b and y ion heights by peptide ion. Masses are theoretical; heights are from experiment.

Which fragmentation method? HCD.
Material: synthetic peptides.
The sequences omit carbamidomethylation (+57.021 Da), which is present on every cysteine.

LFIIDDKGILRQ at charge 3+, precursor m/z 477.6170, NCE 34
261.160 (50) <b2>
303.178 (8) <y2>
357.735 (14) <y6^2>
374.244 (3) <b3>
415.248 (27) <y7^2>
416.262 (22) <y3>
472.762 (36) <y8^2>
529.304 (53) <y9^2>
585.846 (44) <y10^2>
586.367 (100) <y5>
659.380 (16) <y11^2>
714.462 (29) <y6>
829.489 (20) <y7>
944.516 (51) <y8>
1057.600 (21) <y9>

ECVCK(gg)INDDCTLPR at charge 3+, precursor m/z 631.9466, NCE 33
175.119 (11) <y1>
272.172 (58) <y2>
290.081 (30) <b2>
323.671 (3) <y5^2>
385.256 (23) <y3>
389.149 (4) <b3>
486.303 (46) <y4>
549.180 (3) <b4>
646.334 (59) <y5>
673.330 (8) <y10^2>
753.345 (10) <y11^2>
761.361 (48) <y6>
791.317 (3) <b5>
860.360 (3) <b13^2>
876.388 (49) <y7>
990.431 (100) <y8>
1103.515 (37) <y9>
1345.653 (5) <y10>

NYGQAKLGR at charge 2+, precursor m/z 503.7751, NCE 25
175.119 (4) <y1>
232.140 (11) <y2>
278.114 (36) <b2>
335.135 (7) <b3>
336.711 (4) <y6^2>
345.224 (16) <y3>
365.222 (55) <y7^2>
446.754 (56) <y8^2>
463.194 (7) <b4>
473.319 (16) <y4>
534.231 (8) <b5>
544.357 (31) <y5>
662.326 (2) <b6>
672.415 (14) <y6>
729.437 (100) <y7>
775.410 (5) <b7>
832.431 (1) <b8>
892.500 (4) <y8>

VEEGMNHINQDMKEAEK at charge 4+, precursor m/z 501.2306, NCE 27
147.113 (9) <y1>
229.118 (43) <b2>
347.193 (4) <y3>
368.189 (35) <y6^2>
476.235 (9) <y4>
486.233 (4) <y12^3>
529.913 (4) <y13^3>
546.753 (9) <y9^2>
548.920 (40) <y14^3>
591.935 (100) <y15^3>
603.295 (11) <y10^2>
604.330 (9) <y5>
634.272 (3) <b11^2>
634.949 (48) <y16^3>
671.825 (11) <y11^2>
728.846 (11) <y12^2>
735.371 (5) <y6>
794.366 (4) <y13^2>
797.325 (3) <b7>
822.877 (21) <y14^2>
850.398 (5) <y7>
887.398 (3) <y15^2>
1092.499 (3) <y9>

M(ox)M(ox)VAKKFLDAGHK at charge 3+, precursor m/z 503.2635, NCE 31
147.113 (86) <y1>
284.172 (14) <y2>
295.078 (33) <b2>
341.193 (10) <y3>
361.190 (14) <b6^2>
394.146 (24) <b3>
394.208 (33) <y7^2>
412.230 (57) <y4>
434.725 (19) <b7^2>
458.256 (19) <y8^2>
465.184 (14) <b4>
491.267 (19) <b8^2>
522.303 (14) <y9^2>
527.257 (100) <y5>
557.822 (52) <y10^2>
607.356 (86) <y11^2>
640.341 (76) <y6>
680.874 (29) <y12^2>
787.410 (48) <y7>
915.505 (19) <y8>

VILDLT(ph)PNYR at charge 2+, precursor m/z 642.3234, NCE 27
175.119 (4) <y1>
213.160 (71) <b2>
326.244 (9) <b3>
422.192 (4) <y6^2>
441.271 (13) <b4>
479.705 (5) <y7^2>
536.247 (42) <y8^2>
549.278 (65) <y4>
554.355 (3) <b5>
592.789 (7) <y9^2>
730.292 (11) <y5>
843.376 (21) <y6>
958.403 (46) <y7>
1071.487 (100) <y8>
1184.571 (4) <y9>

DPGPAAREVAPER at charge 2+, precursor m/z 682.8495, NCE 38
175.119 (10) <y1>
401.214 (2) <y3>
472.251 (2) <y4>
548.299 (1) <y10^2>
571.320 (2) <y5>
576.810 (2) <y11^2>
625.336 (100) <y12^2>
700.362 (2) <y6>